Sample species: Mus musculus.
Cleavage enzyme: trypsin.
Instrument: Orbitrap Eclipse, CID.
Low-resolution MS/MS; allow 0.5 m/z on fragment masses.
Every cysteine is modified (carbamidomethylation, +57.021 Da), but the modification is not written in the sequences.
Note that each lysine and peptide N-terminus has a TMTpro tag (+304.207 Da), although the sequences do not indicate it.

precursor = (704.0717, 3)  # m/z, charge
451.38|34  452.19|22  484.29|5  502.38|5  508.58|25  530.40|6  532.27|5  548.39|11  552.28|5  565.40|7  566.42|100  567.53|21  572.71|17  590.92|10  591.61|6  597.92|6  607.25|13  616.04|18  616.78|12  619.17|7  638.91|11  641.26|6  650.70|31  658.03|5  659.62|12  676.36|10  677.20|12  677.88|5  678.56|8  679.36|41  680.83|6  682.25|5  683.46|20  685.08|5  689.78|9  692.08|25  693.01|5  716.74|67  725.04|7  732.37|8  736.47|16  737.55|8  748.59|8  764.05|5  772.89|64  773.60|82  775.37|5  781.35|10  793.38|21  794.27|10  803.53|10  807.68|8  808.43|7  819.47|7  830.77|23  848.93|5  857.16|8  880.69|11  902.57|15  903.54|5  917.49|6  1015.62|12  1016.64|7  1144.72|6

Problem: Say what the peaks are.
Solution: 451.38: y1, 484.29: y7++, 548.39: y8++ or y2-H2O, 566.42: y2, 567.53: y2 M+1, 572.71: b7++, 616.04: b8++, 650.70: b9-H2O++, 659.62: b9++, 679.36: y3, 716.74: b11++, 736.47: y4, 737.55: y4 M+1, 764.05: b12-H2O++, 772.89: b12++, 793.38: y5, 794.27: y5 M+1, 803.53: b4, 902.57: b5, 903.54: b5 M+1, 1015.62: b6, 1016.64: b6 M+1

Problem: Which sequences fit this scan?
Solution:
  EQQIVIQSSGGLS[Formyl]K [0.90]